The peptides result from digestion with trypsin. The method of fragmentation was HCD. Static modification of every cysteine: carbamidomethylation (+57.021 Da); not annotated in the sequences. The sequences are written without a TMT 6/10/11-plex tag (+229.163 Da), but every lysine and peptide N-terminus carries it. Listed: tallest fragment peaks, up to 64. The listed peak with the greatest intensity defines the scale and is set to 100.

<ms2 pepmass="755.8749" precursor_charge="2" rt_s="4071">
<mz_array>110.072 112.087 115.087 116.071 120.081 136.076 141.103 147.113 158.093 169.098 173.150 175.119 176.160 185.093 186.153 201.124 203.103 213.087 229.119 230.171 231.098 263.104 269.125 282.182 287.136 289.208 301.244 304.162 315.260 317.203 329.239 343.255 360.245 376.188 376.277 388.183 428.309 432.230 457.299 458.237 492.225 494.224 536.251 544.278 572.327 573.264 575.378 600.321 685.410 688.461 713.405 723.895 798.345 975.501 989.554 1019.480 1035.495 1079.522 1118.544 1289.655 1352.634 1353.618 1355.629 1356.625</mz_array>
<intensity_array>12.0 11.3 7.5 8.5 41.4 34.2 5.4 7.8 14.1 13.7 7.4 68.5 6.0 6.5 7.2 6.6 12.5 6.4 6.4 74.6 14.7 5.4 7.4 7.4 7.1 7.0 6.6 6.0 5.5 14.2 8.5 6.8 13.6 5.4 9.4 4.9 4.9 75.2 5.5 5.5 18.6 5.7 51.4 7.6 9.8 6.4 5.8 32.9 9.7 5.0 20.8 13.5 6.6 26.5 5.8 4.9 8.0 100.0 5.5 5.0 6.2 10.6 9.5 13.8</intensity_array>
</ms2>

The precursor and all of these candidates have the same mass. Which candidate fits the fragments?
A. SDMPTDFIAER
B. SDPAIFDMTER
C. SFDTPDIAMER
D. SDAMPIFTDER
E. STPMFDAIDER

B, peptide SDPAIFDMTER.

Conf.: 99%
Ions assigned: 175.119 (y1), 304.162 (y2), 536.251 (y4), 798.345 (y6), 1079.522 (y9), 317.203 (b1), 432.230 (b2), 600.321 (b4), 713.405 (b5), 975.501 (b7), 158.093 (y1-NH3), 287.136 (y2-NH3), 388.183 (y3-NH3), 289.208 (a1), 572.327 (a4), 685.410 (a5), 141.103 (internal PA-CO), 169.098 (internal PA), 185.093 (internal DP-CO), 203.103 (internal TE-CO), 213.087 (internal DP), 231.098 (internal TE), 263.104 (internal FD), 282.182 (internal PAI), 376.188 (internal IFD), 544.278 (internal PAIFD), 112.087 (imm. R-NH3), 120.081 (imm. F), 230.171 (cleaved tag)